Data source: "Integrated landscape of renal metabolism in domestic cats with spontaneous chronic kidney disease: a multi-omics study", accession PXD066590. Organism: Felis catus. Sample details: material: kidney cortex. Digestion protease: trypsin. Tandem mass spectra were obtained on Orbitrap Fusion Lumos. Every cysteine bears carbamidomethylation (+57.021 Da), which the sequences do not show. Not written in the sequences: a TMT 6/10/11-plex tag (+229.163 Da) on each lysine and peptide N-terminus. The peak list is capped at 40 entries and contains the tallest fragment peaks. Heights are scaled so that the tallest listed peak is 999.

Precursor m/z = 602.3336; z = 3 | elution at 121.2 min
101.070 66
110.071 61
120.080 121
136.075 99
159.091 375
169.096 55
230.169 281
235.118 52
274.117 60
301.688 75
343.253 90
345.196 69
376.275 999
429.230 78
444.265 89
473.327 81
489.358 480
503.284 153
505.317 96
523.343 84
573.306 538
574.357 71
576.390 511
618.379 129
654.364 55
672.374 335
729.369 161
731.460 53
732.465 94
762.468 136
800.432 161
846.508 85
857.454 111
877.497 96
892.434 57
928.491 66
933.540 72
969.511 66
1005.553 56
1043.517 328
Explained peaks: y1 +K = 376.28 | y2 +L = 489.36 | y3 +S = 576.39 | y4 +W = 762.47 | y5 +D = 877.50 | y7 +GA = 1005.55 | y7^2+ = 503.28 | b1 +D = 345.20 | b2 +V = 444.27 | b3 +E = 573.31 | b4 +V = 672.37 | b5 +Q = 800.43 | b6 +G = 857.45 | b7 +A = 928.49 | b8 +D = 1043.52 | b4-H2O = 654.36 | int. WS = 274.12 | imm. Q = 101.07 | imm. W = 159.09 | whole tag = 230.17
Proposed peptide: DVEVQGADWSLK
Assignment confidence: 99%
Modifications: only the fixed ones
Formula: C75[13C]8H131N17[15N]2O25
Calculated monoisotopic mass: 1803.9773 Da
Error: +0.9 ppm
Backbone bonds with an ion: 11 of 11
Peptide ends: one end was not made by the enzyme
Residues whose order the peaks leave open: none